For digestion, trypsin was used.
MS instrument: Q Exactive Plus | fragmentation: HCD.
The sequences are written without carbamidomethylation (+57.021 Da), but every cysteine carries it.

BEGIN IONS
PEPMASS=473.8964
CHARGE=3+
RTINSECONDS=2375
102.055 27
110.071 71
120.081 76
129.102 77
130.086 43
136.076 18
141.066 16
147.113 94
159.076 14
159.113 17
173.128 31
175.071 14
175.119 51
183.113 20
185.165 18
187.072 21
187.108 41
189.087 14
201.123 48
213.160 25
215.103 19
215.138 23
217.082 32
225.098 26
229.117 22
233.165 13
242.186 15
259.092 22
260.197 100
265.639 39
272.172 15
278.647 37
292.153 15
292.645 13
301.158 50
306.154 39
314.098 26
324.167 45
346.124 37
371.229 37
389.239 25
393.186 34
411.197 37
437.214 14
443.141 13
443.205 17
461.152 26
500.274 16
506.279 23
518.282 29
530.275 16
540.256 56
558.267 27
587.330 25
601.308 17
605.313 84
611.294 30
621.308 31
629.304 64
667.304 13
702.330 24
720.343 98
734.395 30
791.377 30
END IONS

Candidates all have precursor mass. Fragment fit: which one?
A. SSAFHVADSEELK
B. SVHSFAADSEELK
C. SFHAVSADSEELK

Answer B: SVHSFAADSEELK. b and y ions with a match: 9 for A, 12 for B and 9 for C.

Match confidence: 99%
Ion assignments:
102.055 → immonium E
110.071 → immonium H
120.081 → immonium F
129.102 → y1-H2O
130.086 → y1-NH3
147.113 → y1
159.076 → AD-CO internal
159.113 → a2
187.072 → AD internal
187.108 → b2
189.087 → SE-CO internal
217.082 → SE internal
225.098 → HS internal
242.186 → y2-H2O
259.092 → EE internal
260.197 → y2
306.154 → b3-H2O
324.167 → b3
346.124 → SEE internal
371.229 → y3-H2O
389.239 → y3
393.186 → b4-H2O
411.197 → b4
443.205 → HSFA internal
461.152 → DSEE internal
500.274 → y4-H2O
518.282 → y4
530.275 → a5
540.256 → b5-H2O
558.267 → b5
601.308 → a6
605.313 → y5
611.294 → b6-H2O
629.304 → b6
702.330 → y6-H2O
720.343 → y6
791.377 → y7